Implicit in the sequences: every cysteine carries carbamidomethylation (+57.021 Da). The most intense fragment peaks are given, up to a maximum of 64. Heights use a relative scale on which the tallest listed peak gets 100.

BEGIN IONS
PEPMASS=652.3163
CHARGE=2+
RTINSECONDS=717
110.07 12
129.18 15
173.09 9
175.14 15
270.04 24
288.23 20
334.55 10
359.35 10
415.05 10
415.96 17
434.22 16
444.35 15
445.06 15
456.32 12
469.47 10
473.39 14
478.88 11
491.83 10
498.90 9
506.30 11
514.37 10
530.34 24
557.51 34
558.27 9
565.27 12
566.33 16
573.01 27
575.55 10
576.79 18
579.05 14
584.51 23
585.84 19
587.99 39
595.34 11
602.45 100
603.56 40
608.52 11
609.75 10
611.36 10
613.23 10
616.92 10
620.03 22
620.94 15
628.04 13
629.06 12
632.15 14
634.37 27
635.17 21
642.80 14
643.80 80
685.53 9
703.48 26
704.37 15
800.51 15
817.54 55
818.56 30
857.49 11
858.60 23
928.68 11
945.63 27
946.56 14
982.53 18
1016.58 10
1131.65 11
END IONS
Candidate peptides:
#1 ATDAQNTPATASR (99%)
Modified residues: none; Calculated monoisotopic mass: 1302.6164 Da; Precursor error: +1.3 ppm; Share of listed intensity explained: 47%; Cleavages seen: 9 of 12; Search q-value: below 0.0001; Source protein: TIC20 (TIC20, S8GBF3); Position in protein: 206-218; Neutral mass: 1302.618 Da; Order not fixed by the main ion series: P8-A9, T10-S12
Peak identities: b(2) 173.09; y(1) 175.14; b(3) 288.23; b(4) 359.35; y(4) 434.22; y(9)^2+ 473.39; y(11)-H2O^2+ 557.51; y(11)^2+ 566.33; y(6) 602.45; y(6) 13C 603.56; y(12)^2+ 616.92; parent-H2O^2+ 643.80; y(7) 703.48; y(7) 13C 704.37; y(8)-NH3 800.51; y(8) 817.54; y(8) 13C 818.56; y(9) 945.63; y(9) 13C 946.56; y(10) 1016.58; y(11) 1131.65

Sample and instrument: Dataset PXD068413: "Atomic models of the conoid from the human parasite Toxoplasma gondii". The sample derives from Toxoplasma gondii. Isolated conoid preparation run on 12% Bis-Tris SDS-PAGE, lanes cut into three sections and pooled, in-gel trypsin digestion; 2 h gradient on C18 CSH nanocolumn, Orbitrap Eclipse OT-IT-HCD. Proteins were subjected to digestion with trypsin. The instrument used was Orbitrap Eclipse. Expect fragment mass errors of up to 0.5 m/z.